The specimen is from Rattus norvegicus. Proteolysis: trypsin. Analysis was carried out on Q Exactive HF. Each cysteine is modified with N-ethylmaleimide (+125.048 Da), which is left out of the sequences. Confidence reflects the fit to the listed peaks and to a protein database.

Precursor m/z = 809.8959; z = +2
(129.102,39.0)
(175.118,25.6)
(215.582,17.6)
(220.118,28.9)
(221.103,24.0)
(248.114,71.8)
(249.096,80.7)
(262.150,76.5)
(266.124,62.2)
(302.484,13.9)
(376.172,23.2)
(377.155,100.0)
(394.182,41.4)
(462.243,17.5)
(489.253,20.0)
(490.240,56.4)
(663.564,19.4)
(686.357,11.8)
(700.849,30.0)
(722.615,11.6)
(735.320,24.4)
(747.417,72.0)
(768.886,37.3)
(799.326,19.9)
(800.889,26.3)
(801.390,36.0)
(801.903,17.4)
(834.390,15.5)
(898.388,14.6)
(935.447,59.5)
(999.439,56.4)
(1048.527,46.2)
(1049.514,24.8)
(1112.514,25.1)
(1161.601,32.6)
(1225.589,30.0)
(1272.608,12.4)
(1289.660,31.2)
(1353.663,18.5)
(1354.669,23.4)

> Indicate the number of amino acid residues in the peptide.
Residue count: 14.

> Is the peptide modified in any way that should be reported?
Yes, specifically oxidation on M9.

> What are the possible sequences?
QHQLITVTM[+15.9949]SSDSR, firm

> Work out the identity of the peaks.
175.118  y1
248.114  b2-H2O
249.096  b2-NH3
262.150  y2
266.124  b2
376.172  b3-H2O
377.155  b3-NH3
394.182  b3
489.253  b4-H2O
490.240  b4-NH3
735.320  y7-CH4SO
799.326  y7
800.889  precursor-H2O 2+
801.390  precursor-H2O 2+ isotope
834.390  y8-CH4SO
898.388  y8
999.439  y9
1048.527  y10-CH4SO
1112.514  y10
1161.601  y11-CH4SO
1289.660  y12-CH4SO
1353.663  y12
1354.669  y12 isotope

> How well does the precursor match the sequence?
Error in ppm: -0.5 (calculated m/z 809.8963).